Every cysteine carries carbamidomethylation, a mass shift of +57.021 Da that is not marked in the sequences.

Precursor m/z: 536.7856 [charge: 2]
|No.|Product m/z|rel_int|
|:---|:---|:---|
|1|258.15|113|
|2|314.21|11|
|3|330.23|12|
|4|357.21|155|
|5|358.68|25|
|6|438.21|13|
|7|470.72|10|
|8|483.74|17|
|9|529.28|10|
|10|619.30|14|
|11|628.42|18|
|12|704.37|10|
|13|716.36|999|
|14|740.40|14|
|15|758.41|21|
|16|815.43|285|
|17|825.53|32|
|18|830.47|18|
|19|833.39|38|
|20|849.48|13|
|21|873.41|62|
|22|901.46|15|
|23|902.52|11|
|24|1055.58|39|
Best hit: GK(+72.02)VPEESVR
Conf.: about even
Also possible: n/a
Precursor neutral mass: 1071.557 Da
Fragment assignments:
* 258.15 = b(2)
* 357.21 = b(3)
* 358.68 = y(6)++
* 619.30 = y(5)
* 716.36 = y(6)
* 815.43 = y(7)

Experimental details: Species: Mus musculus. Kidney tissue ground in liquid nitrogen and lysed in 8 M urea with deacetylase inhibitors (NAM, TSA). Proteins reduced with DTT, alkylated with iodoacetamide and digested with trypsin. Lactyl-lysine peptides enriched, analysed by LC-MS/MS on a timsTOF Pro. Recorded for this sample: material: kidney. The digest was prepared with trypsin. Instrument: timsTOF Pro. Where isotope peaks gave a fragment's charge, it was converted to its singly charged m/z.